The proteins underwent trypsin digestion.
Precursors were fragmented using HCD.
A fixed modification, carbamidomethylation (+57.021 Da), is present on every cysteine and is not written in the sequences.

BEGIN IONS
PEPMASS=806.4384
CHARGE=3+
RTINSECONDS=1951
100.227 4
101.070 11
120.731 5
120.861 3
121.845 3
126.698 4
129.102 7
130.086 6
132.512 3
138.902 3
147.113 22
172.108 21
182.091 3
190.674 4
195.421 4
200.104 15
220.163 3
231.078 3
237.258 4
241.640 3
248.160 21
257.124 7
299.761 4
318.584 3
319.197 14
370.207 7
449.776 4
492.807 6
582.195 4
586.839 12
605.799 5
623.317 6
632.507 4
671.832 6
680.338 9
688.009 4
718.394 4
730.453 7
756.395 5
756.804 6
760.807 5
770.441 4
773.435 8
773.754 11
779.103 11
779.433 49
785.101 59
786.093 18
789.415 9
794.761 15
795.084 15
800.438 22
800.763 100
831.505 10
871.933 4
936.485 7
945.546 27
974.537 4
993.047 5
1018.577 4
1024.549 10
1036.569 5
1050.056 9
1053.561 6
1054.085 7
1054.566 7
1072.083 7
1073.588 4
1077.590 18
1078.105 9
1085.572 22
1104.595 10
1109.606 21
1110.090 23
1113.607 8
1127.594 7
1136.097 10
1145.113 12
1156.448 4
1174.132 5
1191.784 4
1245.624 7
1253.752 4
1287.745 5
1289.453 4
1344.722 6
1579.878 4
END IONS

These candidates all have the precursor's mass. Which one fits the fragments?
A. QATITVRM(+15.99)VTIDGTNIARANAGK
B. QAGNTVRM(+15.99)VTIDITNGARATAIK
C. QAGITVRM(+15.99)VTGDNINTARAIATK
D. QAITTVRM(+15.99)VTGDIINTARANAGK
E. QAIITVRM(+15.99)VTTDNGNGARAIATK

Choice C, QAGITVRM(+15.99)VTGDNINTARAIATK. How many b and y ions does each candidate match? 7 for A, 7 for B, 21 for C, 7 for D and 10 for E.

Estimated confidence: near certain
Ions assigned: [(101.070, "a1"), (129.102, "y1-H2O"), (130.086, "y1-NH3"), (147.113, "y1"), (172.108, "a2"), (182.091, "b2-H2O"), (200.104, "b2"), (248.160, "y2"), (257.124, "b3"), (319.197, "y3"), (370.207, "b4"), (586.839, "y11++"), (623.317, "b12++"), (671.832, "b13-NH3++"), (680.338, "b13++"), (730.453, "y7"), (785.101, "precursor-CH4SO+++"), (800.438, "precursor-H2O+++"), (800.763, "precursor-NH3+++"), (831.505, "y8"), (945.546, "y9"), (1024.549, "y19++"), (1050.056, "b20++"), (1072.083, "y20-H2O++"), (1073.588, "b10"), (1085.572, "b21++"), (1109.606, "y21++"), (1127.594, "b22-NH3++"), (1136.097, "b22++"), (1145.113, "y22++"), (1245.624, "b12"), (1344.722, "y13")]